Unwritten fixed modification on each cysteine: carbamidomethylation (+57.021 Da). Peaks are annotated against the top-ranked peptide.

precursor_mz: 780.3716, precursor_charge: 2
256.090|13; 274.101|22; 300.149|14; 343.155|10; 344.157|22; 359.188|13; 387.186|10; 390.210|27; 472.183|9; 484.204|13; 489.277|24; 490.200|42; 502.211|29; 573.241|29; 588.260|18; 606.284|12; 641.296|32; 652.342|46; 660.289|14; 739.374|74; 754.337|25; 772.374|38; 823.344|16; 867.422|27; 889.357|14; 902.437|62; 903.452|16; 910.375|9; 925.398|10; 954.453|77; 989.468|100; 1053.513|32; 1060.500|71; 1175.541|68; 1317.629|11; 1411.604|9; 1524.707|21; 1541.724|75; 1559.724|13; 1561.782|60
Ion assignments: 754.337 y6 | 867.422 y7 +L | 954.453 y8 +S | 1053.513 y9 +V | 1317.629 y11 +TY | 344.157 b3 +QNT | 606.284 b5 +YV | 902.437 b8-H2O | 1559.724 p
Peptide call: QNTYVSLNYDQSK
How sure: 99%
Mods: none
Elemental formula: C67H102N18O25
Calculated monoisotopic mass: 1558.7264 Da
Mass error: +1.5 ppm
Explained intensity: 23%
Measured neutral mass: 1558.729 Da
Another precursor seems to contribute: ASDLDASYSYVNTR, 2+, precursor 781.36. Ions: 274.101 b3 | 387.186 b4 | 390.210 y3 | 489.277 y4 | 502.211 b5 | 652.342 y5 | 739.374 y6 | 823.344 b8 | 910.375 b9 | 989.468 y8 | 1060.500 y9 | 1175.541 y10

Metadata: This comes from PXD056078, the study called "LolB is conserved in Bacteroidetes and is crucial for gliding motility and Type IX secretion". The sample was sourced from Flavobacterium johnsoniae. Cleavage enzyme: trypsin. MS instrument: timsTOF Pro.